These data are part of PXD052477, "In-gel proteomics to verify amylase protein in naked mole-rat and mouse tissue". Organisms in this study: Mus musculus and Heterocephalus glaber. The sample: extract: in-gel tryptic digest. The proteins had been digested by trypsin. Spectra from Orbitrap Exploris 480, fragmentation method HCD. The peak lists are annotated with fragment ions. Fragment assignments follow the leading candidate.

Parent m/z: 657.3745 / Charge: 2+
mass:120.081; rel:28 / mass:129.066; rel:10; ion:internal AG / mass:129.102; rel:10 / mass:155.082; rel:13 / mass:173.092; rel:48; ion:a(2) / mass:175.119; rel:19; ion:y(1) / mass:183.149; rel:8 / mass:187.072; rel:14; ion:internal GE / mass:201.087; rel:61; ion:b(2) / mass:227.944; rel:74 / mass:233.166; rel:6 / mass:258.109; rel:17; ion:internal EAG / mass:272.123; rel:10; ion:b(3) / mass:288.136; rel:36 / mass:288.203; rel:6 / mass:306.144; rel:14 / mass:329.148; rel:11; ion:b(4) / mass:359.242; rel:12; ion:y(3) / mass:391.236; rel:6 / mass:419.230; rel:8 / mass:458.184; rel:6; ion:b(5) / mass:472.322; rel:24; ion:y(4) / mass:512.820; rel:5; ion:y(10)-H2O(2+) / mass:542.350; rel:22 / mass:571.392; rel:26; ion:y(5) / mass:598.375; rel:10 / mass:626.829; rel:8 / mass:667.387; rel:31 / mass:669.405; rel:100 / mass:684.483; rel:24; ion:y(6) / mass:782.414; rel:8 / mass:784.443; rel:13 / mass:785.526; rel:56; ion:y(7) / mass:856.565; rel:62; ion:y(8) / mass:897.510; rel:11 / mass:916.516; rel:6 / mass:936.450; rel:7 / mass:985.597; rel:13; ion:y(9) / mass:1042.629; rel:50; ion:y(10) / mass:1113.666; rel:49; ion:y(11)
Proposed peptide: AEAGEATLVLLAR, 0.99
PTMs: none | Formula: C57H100N16O19 | Error: -0.5 ppm | Explained intensity: 55% | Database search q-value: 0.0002 | Source protein: Ribokinase (RBKS, G5C2Z1) | Order not shown by the fragments: A1-E2, L11-A12